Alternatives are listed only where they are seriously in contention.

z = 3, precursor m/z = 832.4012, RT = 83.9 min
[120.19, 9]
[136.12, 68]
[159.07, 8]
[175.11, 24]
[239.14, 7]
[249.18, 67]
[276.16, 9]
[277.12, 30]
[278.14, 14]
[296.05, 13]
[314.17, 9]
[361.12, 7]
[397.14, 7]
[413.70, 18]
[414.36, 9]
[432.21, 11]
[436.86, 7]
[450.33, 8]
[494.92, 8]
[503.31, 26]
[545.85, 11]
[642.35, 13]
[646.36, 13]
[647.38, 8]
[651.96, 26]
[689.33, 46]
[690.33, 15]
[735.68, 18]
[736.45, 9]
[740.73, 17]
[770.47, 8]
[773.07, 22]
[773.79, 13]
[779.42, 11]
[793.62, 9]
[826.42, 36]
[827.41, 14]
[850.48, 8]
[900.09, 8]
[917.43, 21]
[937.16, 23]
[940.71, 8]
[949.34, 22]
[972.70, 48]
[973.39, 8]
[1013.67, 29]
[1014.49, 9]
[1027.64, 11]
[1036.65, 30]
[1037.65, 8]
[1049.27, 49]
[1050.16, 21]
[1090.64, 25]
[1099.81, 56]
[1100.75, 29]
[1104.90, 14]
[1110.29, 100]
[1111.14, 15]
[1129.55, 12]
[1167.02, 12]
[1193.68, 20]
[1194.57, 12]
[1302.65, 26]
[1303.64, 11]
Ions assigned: y1 at 175.11; y2 at 361.12; y3 at 432.21; y4 at 503.31; y5 at 689.33; y6 at 826.42; y6 2+ at 413.70; y8 at 1090.64; y8 2+ at 545.85; y10 at 1302.65; y10 2+ at 651.96; y15 2+ at 937.16; y16 2+ at 972.70; y17 2+ at 1036.65; y18 2+ at 1110.29; y19 2+ at 1167.02; b2 at 277.12; b10 at 1193.68; y17-H2O 2+ at 1027.64; a2 at 249.18; F immonium at 120.19; Y immonium at 136.12; W immonium at 159.07; y5 isotope at 690.33; y6 isotope at 827.41; b10 isotope at 1194.57; y10 isotope at 1303.64
Match: YLFQAGERLDPDTYHWAAWR
Certainty: secure, 99%
Chemical formula: C117H159N31O31
Precursor error: -0.0 ppm
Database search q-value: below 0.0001
Protein: AMP-dependent synthetase and ligase (MSMEI_5255, I7FS83)
Protein positions: 360-379
Observed mass: 2494.182 Da

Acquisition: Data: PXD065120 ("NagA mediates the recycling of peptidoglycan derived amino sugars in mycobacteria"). Sample from Mycolicibacterium smegmatis. Sample conditions: material: whole cells; medium: Middlebrook 7H9; time: mid-exponential phase (OD600 0.8); genotype: wild type. Peptides were generated by digestion with trypsin. Source instrument: Orbitrap Fusion. Fragment tolerance: 0.5 m/z.